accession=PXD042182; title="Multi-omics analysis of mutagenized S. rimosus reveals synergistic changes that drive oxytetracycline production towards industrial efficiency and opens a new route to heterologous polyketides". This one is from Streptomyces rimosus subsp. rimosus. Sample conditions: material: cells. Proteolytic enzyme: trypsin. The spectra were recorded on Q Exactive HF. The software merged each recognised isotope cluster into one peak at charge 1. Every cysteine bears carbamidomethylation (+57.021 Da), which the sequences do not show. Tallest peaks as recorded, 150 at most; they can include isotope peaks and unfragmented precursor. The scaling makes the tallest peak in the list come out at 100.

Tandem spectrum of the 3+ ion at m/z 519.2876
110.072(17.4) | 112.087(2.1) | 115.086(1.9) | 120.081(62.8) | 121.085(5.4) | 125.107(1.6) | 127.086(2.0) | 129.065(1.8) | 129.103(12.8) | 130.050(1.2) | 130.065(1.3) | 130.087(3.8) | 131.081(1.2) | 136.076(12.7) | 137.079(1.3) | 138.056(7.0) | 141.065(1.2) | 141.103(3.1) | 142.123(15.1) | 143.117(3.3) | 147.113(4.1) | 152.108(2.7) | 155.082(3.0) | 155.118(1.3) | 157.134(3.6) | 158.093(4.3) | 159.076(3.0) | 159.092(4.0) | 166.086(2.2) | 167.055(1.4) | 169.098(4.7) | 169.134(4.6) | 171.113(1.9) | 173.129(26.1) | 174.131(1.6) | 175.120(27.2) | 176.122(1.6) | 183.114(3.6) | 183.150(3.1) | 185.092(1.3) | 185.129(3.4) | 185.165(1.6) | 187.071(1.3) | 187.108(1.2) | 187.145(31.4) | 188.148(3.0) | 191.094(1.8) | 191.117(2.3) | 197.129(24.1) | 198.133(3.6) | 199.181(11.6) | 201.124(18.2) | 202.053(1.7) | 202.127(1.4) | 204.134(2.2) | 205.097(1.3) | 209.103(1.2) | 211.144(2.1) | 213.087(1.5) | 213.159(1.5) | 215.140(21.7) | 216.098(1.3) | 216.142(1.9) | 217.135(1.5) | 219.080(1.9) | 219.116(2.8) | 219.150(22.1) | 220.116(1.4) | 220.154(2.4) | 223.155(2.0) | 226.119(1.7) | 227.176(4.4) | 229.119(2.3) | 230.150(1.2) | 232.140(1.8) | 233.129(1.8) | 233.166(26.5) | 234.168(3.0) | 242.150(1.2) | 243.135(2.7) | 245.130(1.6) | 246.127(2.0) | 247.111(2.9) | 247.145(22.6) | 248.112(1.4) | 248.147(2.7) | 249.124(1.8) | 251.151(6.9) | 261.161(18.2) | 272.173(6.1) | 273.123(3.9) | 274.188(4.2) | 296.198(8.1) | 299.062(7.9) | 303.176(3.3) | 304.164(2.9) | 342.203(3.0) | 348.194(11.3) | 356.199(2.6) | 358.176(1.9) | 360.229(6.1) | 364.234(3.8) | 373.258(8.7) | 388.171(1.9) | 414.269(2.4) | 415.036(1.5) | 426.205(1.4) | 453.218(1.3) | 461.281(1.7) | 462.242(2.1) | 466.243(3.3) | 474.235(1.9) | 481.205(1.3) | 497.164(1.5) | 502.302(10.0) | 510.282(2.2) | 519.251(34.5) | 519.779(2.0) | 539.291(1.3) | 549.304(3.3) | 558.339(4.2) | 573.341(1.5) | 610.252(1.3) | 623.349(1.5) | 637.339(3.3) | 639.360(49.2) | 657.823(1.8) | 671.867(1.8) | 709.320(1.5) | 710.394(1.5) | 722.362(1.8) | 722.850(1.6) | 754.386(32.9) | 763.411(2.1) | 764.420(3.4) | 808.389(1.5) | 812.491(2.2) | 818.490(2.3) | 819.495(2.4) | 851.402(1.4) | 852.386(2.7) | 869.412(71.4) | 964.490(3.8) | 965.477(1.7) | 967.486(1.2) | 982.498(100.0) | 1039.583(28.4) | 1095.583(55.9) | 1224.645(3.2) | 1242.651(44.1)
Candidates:
* ITVFLLDDHEVVR [0.99]
Theoretical neutral mass: 1554.8406 Da | Error: +0.2 ppm | Source protein: Transcriptional regulatory protein DevR (DosR) (devR3, A0ABY3Z3P4) | Protein's organism: Streptomyces rimosus | Order not shown by the fragments: I1-T2
Assignments: 110.072: imm(H); 112.087: imm(R-NH3); 120.081: imm(F); 121.085: imm(F) 13C; 158.093: y1-NH3; 173.129: internal TV-CO; 174.131: internal TV-CO 13C; 175.120: y1; 176.122: y1 13C; 183.114: internal TV-H2O; 187.145: a2; 188.148: a2 13C; 197.129: b2-H2O; 198.133: b2-H2O 13C; 199.181: internal LL-CO; 201.124: internal TV; 202.127: internal TV 13C; 215.140: b2; 216.142: b2 13C; 219.150: internal VF-CO; 220.154: internal VF-CO 13C; 227.176: internal LL; 229.119: internal LD; 233.166: internal FL-CO; 234.168: internal FL-CO 13C; 247.145: internal VF; 248.147: internal VF 13C; 261.161: internal FL; 274.188: y2; 296.198: b3-H2O; 342.203: internal LLD; 348.194: internal TVF; 360.229: internal VFL; 373.258: y3; 426.205: y7-H2O++; 461.281: b4; 481.205: internal LDDH; 497.164: internal DDHE; 502.302: y4; 539.291: y9-H2O++; 639.360: y5; 754.386: y6; 851.402: y7-H2O; 852.386: y7-NH3; 869.412: y7; 964.490: y8-H2O; 965.477: y8-NH3; 982.498: y8; 1095.583: y9; 1224.645: y10-H2O; 1242.651: y10